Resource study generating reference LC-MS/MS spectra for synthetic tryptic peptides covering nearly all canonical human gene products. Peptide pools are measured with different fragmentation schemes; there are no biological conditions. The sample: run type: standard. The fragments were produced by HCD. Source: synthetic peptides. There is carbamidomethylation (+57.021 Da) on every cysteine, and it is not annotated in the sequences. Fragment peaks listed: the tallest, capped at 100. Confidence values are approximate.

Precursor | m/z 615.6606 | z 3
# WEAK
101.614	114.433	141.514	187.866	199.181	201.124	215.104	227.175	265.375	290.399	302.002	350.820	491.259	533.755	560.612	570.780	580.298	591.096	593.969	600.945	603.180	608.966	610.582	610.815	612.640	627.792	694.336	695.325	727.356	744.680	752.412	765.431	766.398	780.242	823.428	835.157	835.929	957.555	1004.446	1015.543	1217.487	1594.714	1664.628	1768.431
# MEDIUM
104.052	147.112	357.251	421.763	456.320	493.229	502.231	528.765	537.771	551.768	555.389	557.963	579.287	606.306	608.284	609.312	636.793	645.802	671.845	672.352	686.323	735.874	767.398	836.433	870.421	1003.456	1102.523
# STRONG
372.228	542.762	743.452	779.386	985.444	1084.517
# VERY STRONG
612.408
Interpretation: TGTLTEDGLDVMGVVPLK (probable, 90%)
Chemical formula: C80H137N19O28S
Precursor error: -0.1 ppm
Intensity explained: 52%
Bonds covered: 8 of 17
Peak identities:
imm M	104.052
y1	147.112
internal-DV	215.104
y3	357.251
y7^2	372.228
y8^2	421.763
y4	456.320
y5	555.389
y6	612.408
y7	743.452
b9-18	870.421
y9	957.555
b10-18	985.444
b10	1003.456
b11-18	1084.517
b11	1102.523